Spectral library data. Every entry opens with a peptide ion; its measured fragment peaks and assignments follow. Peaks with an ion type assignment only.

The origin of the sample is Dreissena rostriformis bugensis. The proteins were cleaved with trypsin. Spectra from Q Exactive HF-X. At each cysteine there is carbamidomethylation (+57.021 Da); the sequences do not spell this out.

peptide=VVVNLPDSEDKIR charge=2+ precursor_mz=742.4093
158.093 3 y1-NH3
171.150 21 a2
175.119 17 y1
199.144 34 b2
288.203 4 y2
298.212 7 b3
313.187 12 internal VVN
327.202 12 internal VNL
412.257 13 b4
416.296 7 y3
426.272 11 internal VVNL
480.243 12 y8++
497.344 3 a5
525.338 6 b5
531.324 5 y4
536.784 5 y9++
643.340 6 y11++
747.399 18 y6
862.422 4 y7
941.467 4 y8-H2O
942.446 4 y8-NH3
959.480 100 y8
1072.578 12 y9
1169.567 3 y10-NH3
1170.574 4 y10-NH3 isotope
1186.610 20 y10
1285.689 13 y11
How sure: confident